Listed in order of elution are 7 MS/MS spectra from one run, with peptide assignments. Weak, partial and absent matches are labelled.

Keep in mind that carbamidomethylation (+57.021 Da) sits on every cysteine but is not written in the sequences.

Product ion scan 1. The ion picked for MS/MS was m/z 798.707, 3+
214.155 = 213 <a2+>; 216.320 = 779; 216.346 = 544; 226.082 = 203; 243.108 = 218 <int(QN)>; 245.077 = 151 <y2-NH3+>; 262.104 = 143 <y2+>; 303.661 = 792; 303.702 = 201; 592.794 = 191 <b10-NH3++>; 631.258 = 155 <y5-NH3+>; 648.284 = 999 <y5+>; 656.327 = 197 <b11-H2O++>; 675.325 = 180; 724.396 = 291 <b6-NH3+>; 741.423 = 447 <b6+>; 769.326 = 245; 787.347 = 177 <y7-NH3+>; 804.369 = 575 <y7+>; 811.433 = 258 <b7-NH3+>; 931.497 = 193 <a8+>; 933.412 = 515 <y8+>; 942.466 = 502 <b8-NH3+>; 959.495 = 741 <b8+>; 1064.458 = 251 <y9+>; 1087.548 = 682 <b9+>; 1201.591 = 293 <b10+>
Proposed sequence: QLTRLESMQNQMEGVKEENE via the M+1 peak 0.90
Explained intensity: 71%
Source protein: DUF1003 domain-containing protein (IGS65_001795, A0AAX1K3G9)

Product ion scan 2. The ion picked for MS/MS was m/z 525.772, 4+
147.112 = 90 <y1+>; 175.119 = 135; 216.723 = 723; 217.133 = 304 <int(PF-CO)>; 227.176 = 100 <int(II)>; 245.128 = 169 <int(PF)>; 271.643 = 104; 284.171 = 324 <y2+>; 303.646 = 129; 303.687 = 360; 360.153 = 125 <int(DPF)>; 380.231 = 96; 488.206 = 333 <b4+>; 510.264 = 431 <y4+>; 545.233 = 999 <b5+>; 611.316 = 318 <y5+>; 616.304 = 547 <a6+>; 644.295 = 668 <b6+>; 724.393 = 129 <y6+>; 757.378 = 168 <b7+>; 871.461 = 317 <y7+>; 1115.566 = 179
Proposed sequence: RSEN(+0.98)GVIIDPFFLTPEHK 0.90
Explained intensity: 74%
Source protein: Inosine-5'-monophosphate dehydrogenase (guaB, A0AAX1K1D5)

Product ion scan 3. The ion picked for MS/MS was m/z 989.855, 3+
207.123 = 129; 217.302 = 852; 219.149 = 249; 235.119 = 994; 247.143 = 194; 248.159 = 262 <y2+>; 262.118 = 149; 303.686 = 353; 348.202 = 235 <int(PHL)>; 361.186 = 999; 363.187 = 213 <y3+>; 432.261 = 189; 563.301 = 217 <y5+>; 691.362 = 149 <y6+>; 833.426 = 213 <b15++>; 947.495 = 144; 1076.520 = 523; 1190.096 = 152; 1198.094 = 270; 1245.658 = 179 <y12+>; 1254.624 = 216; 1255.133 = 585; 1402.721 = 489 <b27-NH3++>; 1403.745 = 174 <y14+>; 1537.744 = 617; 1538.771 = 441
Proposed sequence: IAPHLVEGIYDNNKTGGLGN(+0.98)LVQSIDTK 0.80 or IAPHLVEGIYDNNKTGGLGNLVQSIDTK via the M+1 peak 0.05 or anything else 0.15
The 1 Da shift has two readings: isotope or deamidation.
Source protein: Penicillin-binding protein PBP2B (pbp2b, A0AAX1JZC5)

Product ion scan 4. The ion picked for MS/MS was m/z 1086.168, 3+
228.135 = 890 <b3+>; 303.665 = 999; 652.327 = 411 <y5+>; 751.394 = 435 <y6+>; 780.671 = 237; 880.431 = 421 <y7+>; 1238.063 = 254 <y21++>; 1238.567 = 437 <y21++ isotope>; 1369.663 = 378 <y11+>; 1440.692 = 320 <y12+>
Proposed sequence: GVAFGAMFPHSTDTMHQANEFVEVNDLYK via the M+1 peak 0.90
Explained intensity: 74%
Source protein: Dipeptidase PepV (pepV, A0AAX1K3M4)

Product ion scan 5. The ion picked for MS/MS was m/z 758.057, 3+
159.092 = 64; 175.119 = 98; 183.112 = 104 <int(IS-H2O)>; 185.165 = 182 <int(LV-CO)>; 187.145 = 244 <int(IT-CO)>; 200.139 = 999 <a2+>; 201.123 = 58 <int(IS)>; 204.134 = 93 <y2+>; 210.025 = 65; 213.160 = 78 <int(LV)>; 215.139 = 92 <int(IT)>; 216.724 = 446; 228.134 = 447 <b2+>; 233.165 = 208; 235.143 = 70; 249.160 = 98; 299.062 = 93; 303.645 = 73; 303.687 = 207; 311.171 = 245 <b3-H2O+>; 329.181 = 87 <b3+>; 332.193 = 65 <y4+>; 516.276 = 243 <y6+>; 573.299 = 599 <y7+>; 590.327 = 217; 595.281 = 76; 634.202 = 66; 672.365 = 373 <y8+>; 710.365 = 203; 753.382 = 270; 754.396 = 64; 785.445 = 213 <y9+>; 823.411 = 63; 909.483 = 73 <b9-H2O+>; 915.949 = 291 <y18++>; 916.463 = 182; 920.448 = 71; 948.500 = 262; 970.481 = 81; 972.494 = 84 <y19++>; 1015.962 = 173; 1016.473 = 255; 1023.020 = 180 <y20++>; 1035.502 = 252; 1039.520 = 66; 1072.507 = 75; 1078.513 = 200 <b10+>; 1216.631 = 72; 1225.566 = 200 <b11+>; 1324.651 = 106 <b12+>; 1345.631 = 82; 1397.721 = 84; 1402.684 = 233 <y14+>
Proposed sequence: NITISVNQGEFVYLVGPSGAGK with a sodium ion in place of a proton (+21.982 Da); the site is not settled 0.90
Source protein: Cell division ATP-binding protein FtsE (ftsE, A0AAX1K3Y1)

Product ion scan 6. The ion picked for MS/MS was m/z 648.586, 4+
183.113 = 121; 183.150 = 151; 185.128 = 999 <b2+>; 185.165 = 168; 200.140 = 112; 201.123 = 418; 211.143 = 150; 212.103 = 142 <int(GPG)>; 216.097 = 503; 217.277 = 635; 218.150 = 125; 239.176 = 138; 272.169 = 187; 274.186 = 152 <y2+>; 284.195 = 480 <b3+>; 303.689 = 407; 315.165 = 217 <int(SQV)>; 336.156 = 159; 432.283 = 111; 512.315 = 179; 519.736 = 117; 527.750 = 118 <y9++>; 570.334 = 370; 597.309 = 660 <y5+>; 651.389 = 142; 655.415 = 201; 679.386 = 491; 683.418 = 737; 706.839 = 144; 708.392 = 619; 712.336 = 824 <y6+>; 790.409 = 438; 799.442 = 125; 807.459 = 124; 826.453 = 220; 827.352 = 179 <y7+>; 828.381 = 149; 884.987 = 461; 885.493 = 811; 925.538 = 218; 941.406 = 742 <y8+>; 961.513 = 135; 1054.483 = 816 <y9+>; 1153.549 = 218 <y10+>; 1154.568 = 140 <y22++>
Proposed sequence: IAVLGPGSWGTALSQVLNDN(+0.98)GHEVR 0.90
Explained intensity: 39%
Source protein: Glycerol-3-phosphate dehydrogenase [NAD(P)+] (gpsA, Q93D83)

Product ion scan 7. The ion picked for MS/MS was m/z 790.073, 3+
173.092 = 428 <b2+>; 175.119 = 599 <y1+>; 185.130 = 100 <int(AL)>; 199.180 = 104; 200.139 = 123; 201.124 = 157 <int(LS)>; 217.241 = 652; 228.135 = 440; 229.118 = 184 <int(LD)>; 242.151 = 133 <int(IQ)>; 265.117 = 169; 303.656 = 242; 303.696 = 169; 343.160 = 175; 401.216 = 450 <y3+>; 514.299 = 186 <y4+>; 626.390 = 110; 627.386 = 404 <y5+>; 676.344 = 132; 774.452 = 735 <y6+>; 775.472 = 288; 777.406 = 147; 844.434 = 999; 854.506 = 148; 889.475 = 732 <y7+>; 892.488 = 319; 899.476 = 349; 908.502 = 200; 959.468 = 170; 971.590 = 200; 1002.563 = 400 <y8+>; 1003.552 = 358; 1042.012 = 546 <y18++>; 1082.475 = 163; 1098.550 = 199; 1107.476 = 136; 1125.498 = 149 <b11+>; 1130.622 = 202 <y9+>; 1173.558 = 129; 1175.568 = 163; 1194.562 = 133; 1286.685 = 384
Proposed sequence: TALGNDETLSTIQLDFLLPER, carrying a sodium ion in place of a proton (+21.982 Da) at an undetermined site 0.90
Source protein: Threonine--tRNA ligase (thrS, Q8DT12)

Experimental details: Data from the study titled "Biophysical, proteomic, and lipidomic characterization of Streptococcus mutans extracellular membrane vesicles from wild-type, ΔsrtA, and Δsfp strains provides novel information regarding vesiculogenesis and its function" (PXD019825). Source species: Streptococcus mutans serotype C. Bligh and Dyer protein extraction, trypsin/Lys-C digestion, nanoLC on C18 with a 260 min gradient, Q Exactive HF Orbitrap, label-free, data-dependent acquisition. Sample conditions: material: cytoplasmic membrane; medium: Terleckyj defined medium; genotype: wild type. Digestion protease: trypsin. Data acquired on Q Exactive HF.